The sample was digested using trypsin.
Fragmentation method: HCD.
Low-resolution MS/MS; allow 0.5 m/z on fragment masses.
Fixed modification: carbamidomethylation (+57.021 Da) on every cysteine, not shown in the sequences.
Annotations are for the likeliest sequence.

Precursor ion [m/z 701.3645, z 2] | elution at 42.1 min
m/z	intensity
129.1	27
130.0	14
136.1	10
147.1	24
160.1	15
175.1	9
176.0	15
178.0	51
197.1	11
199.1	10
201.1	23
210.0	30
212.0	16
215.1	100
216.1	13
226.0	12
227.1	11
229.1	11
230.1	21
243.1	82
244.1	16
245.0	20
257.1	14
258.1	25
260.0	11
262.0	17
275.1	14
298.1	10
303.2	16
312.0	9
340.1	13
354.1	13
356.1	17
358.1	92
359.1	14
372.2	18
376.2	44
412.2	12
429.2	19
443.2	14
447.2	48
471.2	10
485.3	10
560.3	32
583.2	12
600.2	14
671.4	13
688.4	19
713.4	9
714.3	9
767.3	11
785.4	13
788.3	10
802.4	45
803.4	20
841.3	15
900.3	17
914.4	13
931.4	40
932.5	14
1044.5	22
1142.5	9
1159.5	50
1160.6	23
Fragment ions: 147.1 = y_1, 275.1 = y_2, 376.2 = y_3, 447.2 = y_4, 560.3 = y_5, 688.4 = y_6, 802.4 = y_7, 931.4 = y_8, 1044.5 = y_9, 1159.5 = y_10, 243.1 = b_2, 358.1 = b_3, 471.2 = b_4, 600.2 = b_5, 714.3 = b_6, 129.1 = y_1-H2O, 257.1 = y_2-H2O, 258.1 = y_2-NH3, 429.2 = y_4-H2O, 671.4 = y_6-NH3, 785.4 = y_7-NH3, 914.4 = y_8-NH3, 1142.5 = y_10-NH3, 340.1 = b_3-H2O, 215.1 = a_2, 443.2 = a_4, 803.4 = y_7+i, 932.5 = y_8+i, 1160.6 = y_10+i
Peptide candidates: {"LEDLENQLATQK": 0.99}
Chemical formula: C59H100N16O23
Precursor mass error: -0.2 ppm
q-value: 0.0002